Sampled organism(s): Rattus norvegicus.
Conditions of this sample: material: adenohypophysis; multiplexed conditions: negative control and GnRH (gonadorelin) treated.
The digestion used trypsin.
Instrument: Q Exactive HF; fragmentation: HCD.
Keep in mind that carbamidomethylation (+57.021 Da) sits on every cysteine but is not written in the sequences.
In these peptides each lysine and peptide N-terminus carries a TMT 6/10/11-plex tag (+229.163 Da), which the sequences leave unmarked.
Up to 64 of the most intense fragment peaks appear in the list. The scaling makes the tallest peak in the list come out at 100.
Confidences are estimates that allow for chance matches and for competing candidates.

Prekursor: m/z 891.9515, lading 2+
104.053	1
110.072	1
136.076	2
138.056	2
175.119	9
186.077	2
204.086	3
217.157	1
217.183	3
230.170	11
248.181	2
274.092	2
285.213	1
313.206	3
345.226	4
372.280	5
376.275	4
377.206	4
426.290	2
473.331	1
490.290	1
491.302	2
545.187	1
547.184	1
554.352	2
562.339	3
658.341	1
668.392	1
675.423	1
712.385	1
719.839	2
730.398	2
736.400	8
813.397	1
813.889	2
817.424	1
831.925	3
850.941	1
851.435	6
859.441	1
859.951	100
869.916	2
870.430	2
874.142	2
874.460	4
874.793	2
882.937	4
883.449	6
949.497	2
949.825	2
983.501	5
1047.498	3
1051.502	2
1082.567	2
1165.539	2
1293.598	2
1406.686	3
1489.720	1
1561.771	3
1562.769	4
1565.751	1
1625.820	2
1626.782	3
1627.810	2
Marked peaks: y1 (175.119), y3 (345.226), y6 (736.400), y7 (851.435), y9 (1051.502), y10 (1165.539), y11 (1293.598), y12 (1406.686), b1 (377.206), b2 (490.290), b7 (1047.498), b2-64 (426.290), b3-64 (554.352), b4-64 (668.392), b7-64 (983.501), b8-64 (1082.567), precursor-64^2 (859.951), precursor-18^2 (882.937), precursor-17^2 (883.449), immonium M (104.053), immonium Y (136.076), whole tag (230.170)
Match: M(+15.99)IQNAEDVYEAVR
Assignment confidence: 0.99
Modifications: oxidation on M1
Chemical formula: C73[13C]4H124N19[15N]O26S
Monoisotopic mass: 1781.8821 Da
Precursor mass error: +3.6 ppm
Intensity explained: 67%
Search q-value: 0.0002
Taxon: Rattus norvegicus